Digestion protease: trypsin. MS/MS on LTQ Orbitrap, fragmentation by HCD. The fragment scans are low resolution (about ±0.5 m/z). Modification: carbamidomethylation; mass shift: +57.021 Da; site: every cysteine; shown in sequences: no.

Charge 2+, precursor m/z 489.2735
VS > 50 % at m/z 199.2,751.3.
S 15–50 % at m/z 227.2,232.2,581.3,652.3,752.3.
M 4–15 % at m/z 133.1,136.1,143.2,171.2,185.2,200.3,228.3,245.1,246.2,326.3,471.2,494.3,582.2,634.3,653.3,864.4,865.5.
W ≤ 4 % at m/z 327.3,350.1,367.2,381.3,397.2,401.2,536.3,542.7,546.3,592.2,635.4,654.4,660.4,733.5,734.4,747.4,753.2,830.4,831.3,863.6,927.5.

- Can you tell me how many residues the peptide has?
  9 residues in total.

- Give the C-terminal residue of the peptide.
  Arginine, R.

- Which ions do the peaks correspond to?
  a2+ (199.2); b2+ (227.2); y2+ (232.2); b3+ (326.3); b4+ (397.2); y4+ (494.3); y5+ (581.3); y5+ M+1 (582.2); y6-H2O+ (634.3); y6+ (652.3); y6+ M+1 (653.3); y7-H2O+ (733.5); y7-NH3+ (734.4); y7+ (751.3); y7+ M+1 (752.3); y8+ (864.4); y8+ M+1 (865.5)

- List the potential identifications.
  IIVASFDGR
Confidence in the match: 99%

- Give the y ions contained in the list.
  y2, y4, y5, y6, y7 and y8.